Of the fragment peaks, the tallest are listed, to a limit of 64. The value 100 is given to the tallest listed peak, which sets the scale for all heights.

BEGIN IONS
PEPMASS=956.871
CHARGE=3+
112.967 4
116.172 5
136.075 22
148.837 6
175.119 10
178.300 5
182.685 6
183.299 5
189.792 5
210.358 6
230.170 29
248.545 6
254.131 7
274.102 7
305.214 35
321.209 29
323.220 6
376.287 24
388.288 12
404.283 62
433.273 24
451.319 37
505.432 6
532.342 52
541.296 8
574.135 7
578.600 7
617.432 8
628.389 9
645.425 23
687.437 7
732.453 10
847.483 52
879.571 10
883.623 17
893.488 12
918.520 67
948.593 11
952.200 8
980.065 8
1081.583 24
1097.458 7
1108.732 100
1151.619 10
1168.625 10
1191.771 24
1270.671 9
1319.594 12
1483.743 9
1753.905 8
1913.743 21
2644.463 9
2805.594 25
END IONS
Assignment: [TMTpro]-VQLSDAYSTGSSLM[Oxidation]PQK[TMTpro]K[TMTpro] [99%]
Chemical formula: C107[13C]21H213N25[15N]6O39S; Theoretical neutral mass: 2867.5884 Da; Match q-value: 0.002; Source protein: Argininosuccinate lyase (Asl, Q91YI0); Peptide ends: one end was not made by the enzyme
Peak identities: 136.075 immonium Y, 274.102 SDA internal, 305.214 intact tag, 376.287 a1+, 404.283 b1+, 451.319 y1+, 532.342 b2+, 617.432 a3+, 628.389 y5++, 645.425 b3+, 732.453 b4+, 847.483 b5+, 883.623 y2+, 918.520 b6+, 1081.583 b7+, 1108.732 y4+, 1168.625 b8+, 1191.771 y5-CH4SO+

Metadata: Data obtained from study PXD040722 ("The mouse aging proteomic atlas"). Sample source (organism): Mus musculus. The sample: strain: C57BL/6J; genotype: wild type; mixed in run: ages 6, 15, 24 and 30 months. For digestion, trypsin was used. Tandem mass spectra were obtained on Orbitrap Fusion Lumos.